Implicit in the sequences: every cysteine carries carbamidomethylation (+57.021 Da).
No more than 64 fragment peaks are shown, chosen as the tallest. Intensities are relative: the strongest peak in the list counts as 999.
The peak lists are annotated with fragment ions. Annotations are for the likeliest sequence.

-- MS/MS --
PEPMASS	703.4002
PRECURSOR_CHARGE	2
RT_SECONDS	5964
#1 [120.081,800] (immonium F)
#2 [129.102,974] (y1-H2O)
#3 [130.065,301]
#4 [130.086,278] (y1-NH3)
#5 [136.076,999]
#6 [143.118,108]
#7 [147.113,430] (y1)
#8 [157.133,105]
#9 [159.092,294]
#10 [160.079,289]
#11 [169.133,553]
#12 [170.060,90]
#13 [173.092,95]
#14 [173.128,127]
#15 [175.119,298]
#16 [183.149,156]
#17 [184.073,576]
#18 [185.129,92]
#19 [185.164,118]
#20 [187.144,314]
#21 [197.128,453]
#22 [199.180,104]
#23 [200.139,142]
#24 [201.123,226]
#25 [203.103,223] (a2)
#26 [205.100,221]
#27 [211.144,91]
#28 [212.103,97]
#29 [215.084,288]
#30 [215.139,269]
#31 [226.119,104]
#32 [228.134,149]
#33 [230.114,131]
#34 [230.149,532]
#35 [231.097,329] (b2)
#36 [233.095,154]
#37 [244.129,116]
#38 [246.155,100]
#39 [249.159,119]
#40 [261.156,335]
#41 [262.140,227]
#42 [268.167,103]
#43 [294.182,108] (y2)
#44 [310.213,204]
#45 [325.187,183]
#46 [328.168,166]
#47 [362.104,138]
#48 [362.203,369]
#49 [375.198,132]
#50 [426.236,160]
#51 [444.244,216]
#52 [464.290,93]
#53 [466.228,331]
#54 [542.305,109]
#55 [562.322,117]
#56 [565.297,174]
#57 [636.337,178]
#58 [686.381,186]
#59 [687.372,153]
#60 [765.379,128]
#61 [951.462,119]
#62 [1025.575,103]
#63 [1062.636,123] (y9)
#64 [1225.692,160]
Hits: {"TEINDLLTVIFK": "probable"}
Calculated monoisotopic mass: 1404.7864 Da
Mass error: -0.4 ppm
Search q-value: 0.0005
Observed mass: 1404.786 Da
Order taken from the database: T1-E2, N4-I10

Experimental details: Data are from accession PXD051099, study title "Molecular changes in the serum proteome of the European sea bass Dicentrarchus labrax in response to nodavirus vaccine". Sample: Dicentrarchus labrax. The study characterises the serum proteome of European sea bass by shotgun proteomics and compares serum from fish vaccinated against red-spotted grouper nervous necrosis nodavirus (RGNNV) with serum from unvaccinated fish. Sample conditions: material: blood serum. The proteins were cleaved with trypsin. Acquisition instrument: Orbitrap Exploris 480.